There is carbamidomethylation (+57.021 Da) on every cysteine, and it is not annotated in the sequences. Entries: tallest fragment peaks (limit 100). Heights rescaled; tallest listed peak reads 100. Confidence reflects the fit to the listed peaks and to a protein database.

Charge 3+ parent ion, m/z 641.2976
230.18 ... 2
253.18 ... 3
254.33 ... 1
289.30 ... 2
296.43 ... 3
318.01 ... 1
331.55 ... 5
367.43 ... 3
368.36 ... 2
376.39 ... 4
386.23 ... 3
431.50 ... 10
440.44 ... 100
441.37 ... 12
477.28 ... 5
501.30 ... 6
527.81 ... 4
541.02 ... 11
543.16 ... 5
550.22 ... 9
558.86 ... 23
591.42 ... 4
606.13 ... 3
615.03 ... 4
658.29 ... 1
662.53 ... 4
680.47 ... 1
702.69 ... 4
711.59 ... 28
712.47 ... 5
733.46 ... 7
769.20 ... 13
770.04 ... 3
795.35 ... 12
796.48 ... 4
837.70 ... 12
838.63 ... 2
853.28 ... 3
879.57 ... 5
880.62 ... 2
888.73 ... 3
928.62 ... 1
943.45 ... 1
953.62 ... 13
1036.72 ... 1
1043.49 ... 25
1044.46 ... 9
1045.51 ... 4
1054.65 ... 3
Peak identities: 440.44 is y8 2+, 711.59 is y13 2+, 1043.49 is b9, 558.86 is y15 3+, 769.20 is y14 2+, 795.35 is b7-H2O, 837.70 is y15 2+, 431.50 is y8-H2O 2+, 1044.46 is b9 iso1, 501.30 is b4, 879.57 is y8, 386.23 is b3, 888.73 is b16 2+, 853.28 is b15 2+, 880.62 is y8 iso1, 289.30 is y3
Best match: TFHDPSQDDPREAHAAK - confident
PTMs: none; Formula: C81H120N26O29; Monoisotopic mass: 1920.8715 Da; Error: -0.3 ppm; Share of listed intensity explained: 65%; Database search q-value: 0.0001; Residues the ladder does not order: T1-F2, P5-D9, P10-H14

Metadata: The proteins had been digested by trypsin. Which instrument? LTQ Orbitrap Velos. Expect fragment mass errors of up to 0.5 m/z.